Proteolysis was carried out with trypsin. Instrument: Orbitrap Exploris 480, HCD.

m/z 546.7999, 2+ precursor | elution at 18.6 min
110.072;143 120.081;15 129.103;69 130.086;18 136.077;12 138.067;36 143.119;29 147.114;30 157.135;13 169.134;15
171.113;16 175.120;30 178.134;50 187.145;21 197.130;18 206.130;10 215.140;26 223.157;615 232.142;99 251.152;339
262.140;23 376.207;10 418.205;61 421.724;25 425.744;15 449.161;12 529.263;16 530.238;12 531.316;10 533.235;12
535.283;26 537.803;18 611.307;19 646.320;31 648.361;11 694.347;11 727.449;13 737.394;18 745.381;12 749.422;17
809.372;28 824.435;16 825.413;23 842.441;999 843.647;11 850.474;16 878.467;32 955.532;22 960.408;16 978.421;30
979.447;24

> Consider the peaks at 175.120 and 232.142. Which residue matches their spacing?
The gap comes to 57.022. The residue that fits is glycine (G), residue mass 57.021.

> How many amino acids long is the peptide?
10 residues in total.

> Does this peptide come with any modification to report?
No, nothing to report.

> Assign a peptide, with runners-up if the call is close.
HIPVLDADGR, 99%

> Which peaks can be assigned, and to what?
842.44,y8
223.16,a2
251.15,b2
110.07,H immonium
232.14,y2
418.21,y4
646.32,y6
175.12,y1
421.72,y8²⁺
825.41,y8-NH3
955.53,y9
611.31,internal PVLDAD
197.13,internal PV
824.44,y8-H2O
169.13,internal PV-CO
533.24,y5
745.38,y7

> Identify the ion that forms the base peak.
m/z 842.441 is assigned as y8, that is, the last 8 residues (PVLDADGR), charge 1+.

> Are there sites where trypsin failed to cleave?
Zero.